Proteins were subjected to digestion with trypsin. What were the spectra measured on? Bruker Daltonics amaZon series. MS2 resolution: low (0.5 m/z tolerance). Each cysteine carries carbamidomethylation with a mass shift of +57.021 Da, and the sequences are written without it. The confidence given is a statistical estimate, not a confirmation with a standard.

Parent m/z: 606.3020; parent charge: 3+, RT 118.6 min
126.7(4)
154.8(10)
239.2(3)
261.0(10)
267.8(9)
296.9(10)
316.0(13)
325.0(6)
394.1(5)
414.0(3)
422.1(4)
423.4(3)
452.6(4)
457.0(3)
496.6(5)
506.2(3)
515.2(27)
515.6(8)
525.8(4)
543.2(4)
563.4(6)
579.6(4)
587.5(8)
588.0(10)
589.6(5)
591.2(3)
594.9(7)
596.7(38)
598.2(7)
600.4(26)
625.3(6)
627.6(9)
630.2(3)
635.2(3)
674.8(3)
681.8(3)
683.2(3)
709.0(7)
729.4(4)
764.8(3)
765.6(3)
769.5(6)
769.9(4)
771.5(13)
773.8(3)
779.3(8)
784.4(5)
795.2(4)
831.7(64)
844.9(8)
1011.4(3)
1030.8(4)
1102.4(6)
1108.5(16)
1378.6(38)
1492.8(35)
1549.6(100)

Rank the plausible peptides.
GPLGNWYPWDKLENK - 0.99

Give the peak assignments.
[(154.8, "b2"), (261.0, "y2"), (267.8, "b3"), (296.9, "a4"), (316.0, "y5++"), (325.0, "b4"), (422.1, "b5-NH3"), (506.2, "y8-H2O++"), (515.2, "y8++"), (588.0, "y9-H2O++ or y9-NH3++"), (596.7, "y9++"), (600.4, "prec-H2O+++"), (625.3, "b6"), (769.9, "b13-H2O++"), (779.3, "b13++"), (831.7, "y13++"), (1011.4, "y8-H2O"), (1378.6, "y10"), (1492.8, "y11"), (1549.6, "y12")]

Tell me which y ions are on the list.
y2, y5, y8, y9, y10, y11, y12 and y13.

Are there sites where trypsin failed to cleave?
Missed cleavages: 1; C-terminal to K11.

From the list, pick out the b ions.
b2, b3, b4, b6 and b13.

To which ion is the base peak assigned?
The ion observed at m/z 1549.6 is y12. It represents the last 12 residues (GNWYPWDKLENK), charge 1+.